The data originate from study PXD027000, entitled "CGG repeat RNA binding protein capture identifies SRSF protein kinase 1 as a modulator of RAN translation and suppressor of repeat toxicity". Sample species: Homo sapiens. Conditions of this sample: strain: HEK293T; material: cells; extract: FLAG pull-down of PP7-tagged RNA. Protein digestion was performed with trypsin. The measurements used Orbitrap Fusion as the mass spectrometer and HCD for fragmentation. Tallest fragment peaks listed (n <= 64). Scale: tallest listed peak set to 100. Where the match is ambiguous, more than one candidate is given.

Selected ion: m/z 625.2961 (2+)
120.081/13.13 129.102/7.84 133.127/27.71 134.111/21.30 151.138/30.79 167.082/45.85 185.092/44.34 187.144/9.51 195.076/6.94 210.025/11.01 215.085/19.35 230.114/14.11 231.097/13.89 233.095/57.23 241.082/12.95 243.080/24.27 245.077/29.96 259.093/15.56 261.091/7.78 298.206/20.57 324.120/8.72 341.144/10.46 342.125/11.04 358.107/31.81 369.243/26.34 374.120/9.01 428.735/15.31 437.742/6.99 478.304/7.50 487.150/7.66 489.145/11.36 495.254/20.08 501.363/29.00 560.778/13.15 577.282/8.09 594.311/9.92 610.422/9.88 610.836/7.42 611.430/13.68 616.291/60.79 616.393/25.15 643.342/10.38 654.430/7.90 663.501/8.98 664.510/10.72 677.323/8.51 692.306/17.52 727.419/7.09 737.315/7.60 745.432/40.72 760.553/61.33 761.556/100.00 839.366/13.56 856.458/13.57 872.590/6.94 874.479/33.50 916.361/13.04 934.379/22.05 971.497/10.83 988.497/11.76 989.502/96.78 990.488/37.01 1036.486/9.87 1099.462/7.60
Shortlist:
  EMDEEDK(+4)AFK(+4) - 99%
Theoretical neutral mass: 1248.5784 Da
Precursor error: -0.6 ppm
Share of listed intensity explained: 57%
Cleavages seen: 9 of 9
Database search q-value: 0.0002
Taxon: Homo sapiens
Measured neutral mass: 1248.578 Da
What each peak is:
mz,ion
151.138,y1
298.206,y2
369.243,y3
501.363,y4
616.393,y5
745.432,y6
874.479,y7
437.742,y7++
989.502,y8
495.254,y8++
560.778,y9++
261.091,b2
1099.462,b9
133.127,y1-H2O
134.111,y1-NH3
727.419,y6-H2O
856.458,y7-H2O
428.735,y7-H2O++
971.497,y8-H2O
243.080,b2-H2O
358.107,b3-H2O
487.150,b4-H2O
934.379,b8-H2O
233.095,a2
616.291,prec-H2O++
231.097,int. EE-CO
241.082,int. EE-H2O
245.077,int. DE
259.093,int. EE
374.120,int. DEE
489.145,int. DEED
120.081,F immonium